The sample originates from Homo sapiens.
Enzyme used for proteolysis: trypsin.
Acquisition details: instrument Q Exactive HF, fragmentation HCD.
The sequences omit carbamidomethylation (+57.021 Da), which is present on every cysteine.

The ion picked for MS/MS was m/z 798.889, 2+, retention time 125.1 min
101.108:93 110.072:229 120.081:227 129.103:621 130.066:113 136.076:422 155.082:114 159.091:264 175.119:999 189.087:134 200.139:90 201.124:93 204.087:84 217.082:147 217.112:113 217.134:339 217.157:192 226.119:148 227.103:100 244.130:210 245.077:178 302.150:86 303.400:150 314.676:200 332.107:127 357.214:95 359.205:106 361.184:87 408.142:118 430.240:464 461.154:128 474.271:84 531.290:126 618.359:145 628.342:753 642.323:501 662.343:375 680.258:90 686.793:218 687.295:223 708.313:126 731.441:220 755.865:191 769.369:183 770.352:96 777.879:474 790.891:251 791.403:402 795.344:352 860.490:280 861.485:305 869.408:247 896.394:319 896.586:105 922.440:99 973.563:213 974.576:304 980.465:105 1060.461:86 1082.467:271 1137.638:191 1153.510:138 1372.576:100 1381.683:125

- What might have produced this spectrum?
  SEDEYLEISDIKR
Confidence in the match: 0.99

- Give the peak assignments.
  175.119 [y_1 +R]; 618.359 [y_5]; 731.441 [y_6 +I]; 860.490 [y_7 +E]; 973.563 [y_8 +L]; 217.082 [b_2 +SE]; 332.107 [b_3 +D]; 461.154 [b_4 +E]; 357.214 [y_6-H2O++]; 189.087 [a_2]; 408.142 [int(DEY)]; 101.108 [K immonium]; 136.076 [Y immonium]; 861.485 [y_7 isotope]

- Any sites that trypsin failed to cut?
  Yes: after K12 (1 in all).

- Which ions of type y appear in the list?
  y1, y5, y6, y7 and y8.

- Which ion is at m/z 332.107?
  The ion b_3 gives the peak at m/z 332.107; it corresponds to the first 3 residues (SED), charge 1+.